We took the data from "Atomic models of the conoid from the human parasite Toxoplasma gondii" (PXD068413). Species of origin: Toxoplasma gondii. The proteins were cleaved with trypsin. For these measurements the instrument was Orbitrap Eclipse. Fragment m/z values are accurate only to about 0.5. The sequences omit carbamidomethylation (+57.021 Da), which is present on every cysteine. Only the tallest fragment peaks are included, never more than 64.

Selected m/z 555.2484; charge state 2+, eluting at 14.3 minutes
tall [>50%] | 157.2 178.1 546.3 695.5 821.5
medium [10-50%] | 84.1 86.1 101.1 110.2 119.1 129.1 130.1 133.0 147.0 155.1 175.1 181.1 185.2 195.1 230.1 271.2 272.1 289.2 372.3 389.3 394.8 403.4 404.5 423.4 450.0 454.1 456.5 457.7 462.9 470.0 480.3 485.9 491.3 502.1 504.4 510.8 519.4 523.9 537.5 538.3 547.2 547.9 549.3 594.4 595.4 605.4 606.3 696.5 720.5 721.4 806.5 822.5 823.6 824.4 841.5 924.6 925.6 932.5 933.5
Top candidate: CQTDTDTLR (0.99)
Theoretical neutral mass: 1108.4819 Da
Bond coverage: 6 of 8
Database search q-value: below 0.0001
Protein match: Uncharacterized protein (TGME49_224700, S8F0H4)
Protein's organism: Toxoplasma gondii
Residues the ladder does not order: C1-Q2, T7-L8
Peak labels:
86.1 → Imm-L/I
133.0 → a1
157.2 → y1-H2O
175.1 → y1
271.2 → b2-H2O
272.1 → b2-NH3
289.2 → b2
372.3 → y3-NH3 or b3-H2O
389.3 → y3
504.4 → y4
546.3 → parent-H2O++
605.4 → y5
720.5 → y6
821.5 → y7
822.5 → y7 13C
932.5 → y8-NH3
933.5 → y8-NH3 13C